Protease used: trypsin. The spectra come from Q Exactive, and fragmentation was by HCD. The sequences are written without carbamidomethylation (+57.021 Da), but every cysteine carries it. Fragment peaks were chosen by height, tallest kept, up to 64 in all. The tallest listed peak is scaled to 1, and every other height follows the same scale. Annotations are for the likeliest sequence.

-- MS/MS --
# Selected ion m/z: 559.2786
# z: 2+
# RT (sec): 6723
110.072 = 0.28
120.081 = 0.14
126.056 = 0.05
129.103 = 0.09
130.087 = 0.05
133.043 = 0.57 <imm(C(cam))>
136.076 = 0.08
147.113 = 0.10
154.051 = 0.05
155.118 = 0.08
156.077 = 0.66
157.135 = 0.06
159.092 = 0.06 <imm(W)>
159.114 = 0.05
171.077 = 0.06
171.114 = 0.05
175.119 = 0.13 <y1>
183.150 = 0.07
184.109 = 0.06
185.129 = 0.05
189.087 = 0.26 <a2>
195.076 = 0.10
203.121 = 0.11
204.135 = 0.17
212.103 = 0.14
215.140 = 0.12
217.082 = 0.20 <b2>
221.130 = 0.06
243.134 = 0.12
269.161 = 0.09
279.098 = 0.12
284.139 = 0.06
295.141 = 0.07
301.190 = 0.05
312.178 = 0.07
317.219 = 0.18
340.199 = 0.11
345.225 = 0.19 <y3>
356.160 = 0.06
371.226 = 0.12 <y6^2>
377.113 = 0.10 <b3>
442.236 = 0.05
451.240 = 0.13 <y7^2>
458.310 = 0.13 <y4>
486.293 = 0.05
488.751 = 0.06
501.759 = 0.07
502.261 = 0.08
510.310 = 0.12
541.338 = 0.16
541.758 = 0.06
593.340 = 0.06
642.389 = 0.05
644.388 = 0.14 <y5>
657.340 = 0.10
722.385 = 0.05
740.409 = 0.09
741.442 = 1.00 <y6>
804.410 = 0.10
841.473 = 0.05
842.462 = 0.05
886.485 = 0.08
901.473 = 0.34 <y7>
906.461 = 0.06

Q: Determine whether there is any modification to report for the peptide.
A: No modifications to list.

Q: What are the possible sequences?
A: SECPWLGIR (99%)

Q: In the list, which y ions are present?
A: y1, y3, y4, y5, y6 and y7.

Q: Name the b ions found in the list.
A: b2 and b3.

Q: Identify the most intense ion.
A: m/z 741.442 is due to y6, that is, the last 6 residues (PWLGIR), charge 1+.

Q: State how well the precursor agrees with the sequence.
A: m/z (calc) = 559.2766; error = +3.6 ppm.